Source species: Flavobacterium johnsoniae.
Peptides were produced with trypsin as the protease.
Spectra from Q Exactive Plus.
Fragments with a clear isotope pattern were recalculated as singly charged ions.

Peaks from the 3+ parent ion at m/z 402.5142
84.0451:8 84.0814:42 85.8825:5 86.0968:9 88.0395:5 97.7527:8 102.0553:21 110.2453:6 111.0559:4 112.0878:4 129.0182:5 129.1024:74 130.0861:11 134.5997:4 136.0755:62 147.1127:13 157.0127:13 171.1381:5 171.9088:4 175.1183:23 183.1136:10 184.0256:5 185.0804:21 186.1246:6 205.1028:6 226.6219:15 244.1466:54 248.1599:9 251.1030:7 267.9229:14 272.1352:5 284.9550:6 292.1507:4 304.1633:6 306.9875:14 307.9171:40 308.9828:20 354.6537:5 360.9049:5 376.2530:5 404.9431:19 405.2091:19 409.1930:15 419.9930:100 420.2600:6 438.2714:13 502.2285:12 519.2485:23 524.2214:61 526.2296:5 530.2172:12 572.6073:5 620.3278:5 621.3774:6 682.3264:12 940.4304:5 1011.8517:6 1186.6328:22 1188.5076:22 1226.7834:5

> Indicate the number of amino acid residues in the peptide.
Peptide length = 9 residues.

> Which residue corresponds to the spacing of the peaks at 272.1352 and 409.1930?
gap=137.0578; residue=histidine (H); residue mass=137.0589

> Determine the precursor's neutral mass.
Result 1204.521 Da; calc: (m/z − 1.00728) × 3.

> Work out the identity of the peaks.
175.1183 y(1) +R | 304.1633 y(2) +E | 405.2091 y(3) +T | 519.2485 y(4) +N | 682.3264 y(5) +Y | 272.1352 b(2) +N[Deamidated]R | 409.1930 b(3) +H | 205.1028 b(3)++ | 524.2214 b(4) +D | 502.2285 y(4)-NH3 | 88.0395 a(1) | 84.0451 imm E-H2O | 102.0553 imm E | 112.0878 imm R-NH3 | 136.0755 imm Y

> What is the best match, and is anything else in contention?
N[Deamidated]RHDYNTER, 98%

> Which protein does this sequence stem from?
Small ribosomal subunit protein uS15 (rpsO, A5FJZ2), residues 45 to 53.

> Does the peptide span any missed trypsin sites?
The peptide has 1, after R2.

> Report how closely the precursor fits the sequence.
From the calculated m/z, 402.5146, an error of -1.1 ppm follows.